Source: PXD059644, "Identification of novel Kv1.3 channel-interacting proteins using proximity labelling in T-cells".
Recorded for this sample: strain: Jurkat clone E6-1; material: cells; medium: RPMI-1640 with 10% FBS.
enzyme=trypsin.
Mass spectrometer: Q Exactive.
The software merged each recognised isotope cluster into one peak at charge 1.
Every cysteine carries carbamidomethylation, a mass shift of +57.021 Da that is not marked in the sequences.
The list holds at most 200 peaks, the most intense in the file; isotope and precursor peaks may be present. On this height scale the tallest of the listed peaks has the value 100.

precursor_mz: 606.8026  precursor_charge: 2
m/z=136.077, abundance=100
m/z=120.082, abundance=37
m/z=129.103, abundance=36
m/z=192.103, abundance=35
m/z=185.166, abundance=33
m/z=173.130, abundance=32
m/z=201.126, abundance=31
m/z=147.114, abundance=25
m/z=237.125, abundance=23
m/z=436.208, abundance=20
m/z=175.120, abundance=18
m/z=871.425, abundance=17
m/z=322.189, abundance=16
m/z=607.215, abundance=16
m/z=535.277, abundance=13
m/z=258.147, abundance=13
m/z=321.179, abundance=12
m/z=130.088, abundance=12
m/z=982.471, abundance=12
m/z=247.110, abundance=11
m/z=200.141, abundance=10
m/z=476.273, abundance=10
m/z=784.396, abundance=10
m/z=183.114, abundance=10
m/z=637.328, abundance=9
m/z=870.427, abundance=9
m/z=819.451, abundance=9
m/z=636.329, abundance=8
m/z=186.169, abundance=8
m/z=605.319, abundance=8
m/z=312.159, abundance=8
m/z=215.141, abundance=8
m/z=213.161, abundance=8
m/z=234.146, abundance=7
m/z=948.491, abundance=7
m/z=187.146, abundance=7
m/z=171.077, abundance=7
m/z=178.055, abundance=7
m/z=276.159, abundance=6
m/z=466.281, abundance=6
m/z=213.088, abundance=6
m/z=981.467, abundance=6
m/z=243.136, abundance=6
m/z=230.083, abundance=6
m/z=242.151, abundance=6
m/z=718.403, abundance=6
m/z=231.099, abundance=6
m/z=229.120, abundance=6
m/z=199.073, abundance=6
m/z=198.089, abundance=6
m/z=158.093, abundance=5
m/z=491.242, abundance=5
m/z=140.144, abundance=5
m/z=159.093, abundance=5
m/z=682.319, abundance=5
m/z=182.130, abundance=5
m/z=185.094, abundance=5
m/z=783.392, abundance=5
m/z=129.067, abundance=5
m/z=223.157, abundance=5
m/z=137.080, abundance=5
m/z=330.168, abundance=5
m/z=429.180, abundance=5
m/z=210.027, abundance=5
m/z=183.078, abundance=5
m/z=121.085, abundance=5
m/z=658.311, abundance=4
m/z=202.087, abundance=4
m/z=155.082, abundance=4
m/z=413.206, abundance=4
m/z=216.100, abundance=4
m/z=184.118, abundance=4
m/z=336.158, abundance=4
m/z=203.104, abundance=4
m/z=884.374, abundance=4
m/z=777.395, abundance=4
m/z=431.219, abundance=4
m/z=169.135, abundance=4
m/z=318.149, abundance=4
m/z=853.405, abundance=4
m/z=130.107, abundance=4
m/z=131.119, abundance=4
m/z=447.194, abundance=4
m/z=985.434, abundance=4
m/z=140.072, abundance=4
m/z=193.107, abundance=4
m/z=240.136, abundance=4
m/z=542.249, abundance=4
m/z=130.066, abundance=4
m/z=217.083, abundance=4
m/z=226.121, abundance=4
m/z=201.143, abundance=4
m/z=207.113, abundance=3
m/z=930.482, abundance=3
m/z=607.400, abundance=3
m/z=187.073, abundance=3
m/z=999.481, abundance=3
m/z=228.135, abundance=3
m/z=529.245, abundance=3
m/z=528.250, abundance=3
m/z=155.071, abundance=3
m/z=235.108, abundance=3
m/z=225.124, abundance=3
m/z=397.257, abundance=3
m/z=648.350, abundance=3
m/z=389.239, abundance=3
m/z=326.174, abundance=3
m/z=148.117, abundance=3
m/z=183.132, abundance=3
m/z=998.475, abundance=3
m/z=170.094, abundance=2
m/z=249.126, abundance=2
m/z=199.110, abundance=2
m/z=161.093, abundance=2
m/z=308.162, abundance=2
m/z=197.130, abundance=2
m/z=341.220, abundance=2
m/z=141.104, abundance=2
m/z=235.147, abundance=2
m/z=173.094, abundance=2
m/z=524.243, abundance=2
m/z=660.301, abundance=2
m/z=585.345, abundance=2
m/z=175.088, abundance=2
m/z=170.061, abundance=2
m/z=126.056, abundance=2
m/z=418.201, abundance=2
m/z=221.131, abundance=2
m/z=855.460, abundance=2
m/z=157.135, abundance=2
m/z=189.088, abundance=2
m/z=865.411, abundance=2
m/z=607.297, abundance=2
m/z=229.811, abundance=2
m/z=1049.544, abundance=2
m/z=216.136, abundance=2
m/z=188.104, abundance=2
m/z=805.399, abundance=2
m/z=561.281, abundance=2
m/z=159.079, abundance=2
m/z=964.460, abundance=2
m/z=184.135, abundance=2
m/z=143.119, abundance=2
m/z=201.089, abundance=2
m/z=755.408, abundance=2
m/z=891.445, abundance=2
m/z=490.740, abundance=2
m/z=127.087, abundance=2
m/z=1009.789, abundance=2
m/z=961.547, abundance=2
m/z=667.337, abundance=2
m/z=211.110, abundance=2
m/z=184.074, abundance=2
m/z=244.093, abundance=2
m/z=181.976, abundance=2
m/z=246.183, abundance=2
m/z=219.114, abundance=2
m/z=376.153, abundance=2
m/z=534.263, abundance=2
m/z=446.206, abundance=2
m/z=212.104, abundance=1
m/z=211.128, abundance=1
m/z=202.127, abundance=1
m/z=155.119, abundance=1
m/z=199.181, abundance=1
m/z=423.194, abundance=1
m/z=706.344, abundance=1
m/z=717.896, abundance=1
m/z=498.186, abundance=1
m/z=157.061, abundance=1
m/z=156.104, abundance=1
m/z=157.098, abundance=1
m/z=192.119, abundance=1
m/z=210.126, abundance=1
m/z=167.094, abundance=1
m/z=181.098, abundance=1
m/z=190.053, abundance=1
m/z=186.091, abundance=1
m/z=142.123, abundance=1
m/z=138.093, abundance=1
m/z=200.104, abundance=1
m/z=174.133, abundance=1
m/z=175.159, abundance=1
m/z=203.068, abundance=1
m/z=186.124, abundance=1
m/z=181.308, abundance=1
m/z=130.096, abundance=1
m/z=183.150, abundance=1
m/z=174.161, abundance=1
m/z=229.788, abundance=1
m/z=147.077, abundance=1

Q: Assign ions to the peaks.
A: 129.103 is y1-H2O; 130.088 is y1-NH3; 136.077 is Y immonium; 137.080 is Y immonium iso1; 147.114 is y1; 148.117 is y1 iso1; 237.125 is a2; 247.110 is b2-H2O; 258.147 is y2-H2O; 276.159 is y2; 312.159 is LES-H2O internal; 330.168 is LES internal; 376.153 is b3-H2O; 389.239 is y3; 431.219 is TLES internal; 476.273 is y4; 718.403 is y6; 819.451 is y7; 930.482 is y8-H2O; 948.491 is y8; 1049.544 is y9

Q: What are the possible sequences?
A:
* YTETLESIEK, probability 99%

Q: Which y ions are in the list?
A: y1, y2, y3, y4, y6, y7, y8 and y9.